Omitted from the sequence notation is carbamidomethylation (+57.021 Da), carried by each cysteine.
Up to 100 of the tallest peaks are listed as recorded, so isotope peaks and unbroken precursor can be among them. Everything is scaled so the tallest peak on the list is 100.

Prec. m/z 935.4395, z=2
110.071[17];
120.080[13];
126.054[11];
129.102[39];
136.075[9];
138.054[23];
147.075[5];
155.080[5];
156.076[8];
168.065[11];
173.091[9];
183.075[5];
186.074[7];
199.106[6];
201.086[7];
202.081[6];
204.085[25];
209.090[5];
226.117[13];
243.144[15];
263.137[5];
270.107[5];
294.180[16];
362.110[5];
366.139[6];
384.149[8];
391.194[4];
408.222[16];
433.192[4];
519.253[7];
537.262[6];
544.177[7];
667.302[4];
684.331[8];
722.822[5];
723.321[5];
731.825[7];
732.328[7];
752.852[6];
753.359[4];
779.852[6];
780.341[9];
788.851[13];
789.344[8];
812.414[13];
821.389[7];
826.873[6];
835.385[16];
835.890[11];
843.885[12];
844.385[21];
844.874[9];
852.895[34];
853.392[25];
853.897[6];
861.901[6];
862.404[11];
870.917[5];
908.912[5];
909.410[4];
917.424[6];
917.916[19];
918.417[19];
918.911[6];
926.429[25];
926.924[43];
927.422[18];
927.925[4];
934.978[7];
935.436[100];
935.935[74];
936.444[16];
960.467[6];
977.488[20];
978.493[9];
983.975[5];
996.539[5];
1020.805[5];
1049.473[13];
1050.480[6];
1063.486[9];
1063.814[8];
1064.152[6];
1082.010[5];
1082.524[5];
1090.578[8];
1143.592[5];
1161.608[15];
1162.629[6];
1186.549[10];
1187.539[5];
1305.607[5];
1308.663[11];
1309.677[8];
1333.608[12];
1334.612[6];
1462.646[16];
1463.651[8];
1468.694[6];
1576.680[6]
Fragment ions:
- H immonium, 110.07
- F immonium, 120.08
- a2, 173.09
- b2-H2O, 183.08
- b2, 201.09
- int. SN, 202.08
- int. NK, 243.14
- b3-H2O, 270.11
- y2, 294.18
- int. SNC, 362.11
- b4-H2O, 384.15
- y3-NH3, 391.19
- y3, 408.22
- y4-H2O, 519.25
- y4, 537.26
- b5-H2O, 544.18
- b11²⁺, 667.30
- y5, 684.33
- b12-H2O²⁺, 722.82
- b12-H2O²⁺+i, 723.32
- b12²⁺, 731.83
- b12²⁺+i, 732.33
- b13-H2O²⁺, 779.85
- b13-NH3²⁺, 780.34
- b13²⁺, 788.85
- y6, 821.39
- y13-NH3²⁺, 826.87
- y13²⁺, 835.39
- y13²⁺+i, 835.89
- b14-H2O²⁺, 843.89
- b14-NH3²⁺, 844.39
- b14²⁺, 852.90
- b14²⁺+i, 853.39
- b14²⁺+2i, 853.90
- y14-H2O²⁺, 861.90
- y14-NH3²⁺, 862.40
- y14²⁺, 870.92
- p-H2O²⁺, 926.43
- p-NH3²⁺, 926.92
- p-NH3²⁺+i, 927.42
- p-NH3²⁺+2i, 927.93
- p²⁺, 935.44
- p²⁺+i, 935.94
- p²⁺+2i, 936.44
- y7-NH3, 960.47
- y7, 977.49
- y7+i, 978.49
- b9, 1049.47
- b9+i, 1050.48
- y8, 1090.58
- y9-H2O, 1143.59
- y9, 1161.61
- b10, 1186.55
- a11, 1305.61
- y10, 1308.66
- y10+i, 1309.68
- b11, 1333.61
- b11+i, 1334.61
- b12, 1462.65
- b12+i, 1463.65
- y11, 1468.69
- b13, 1576.68
Top hit: EASNCFAIRHFENKF
Conf.: firm
Modified residues: only the fixed ones
Elemental formula: C83H120N24O24S
Monoisotopic mass: 1868.8628 Da
Explained intensity: 70%
Stretches of unproven order: S3-N4

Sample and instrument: Taxon: Homo sapiens. The study characterises the normal human urinary proteome and endogenous peptidome as a reference for biomarker discovery. Urine from six healthy individuals was separated by ultrafiltration into a protein fraction and an endogenous peptide fraction, which were each fractionated and analysed by LC-MS/MS in duplicate injections. Urine ultrafiltration separating proteins (retentate, digested) from endogenous peptides (filtrate); each fractionated into pooled fractions (3-5, 6, 7-9); LC-MS/MS on Q Exactive, duplicate injections. Sample conditions: material: urine; clinical group: healthy; extract: endogenous peptide fraction (ultrafiltrate); fraction: fraction 7-9; method: LC-MS/MS, Q Exactive. Fragmentation = HCD.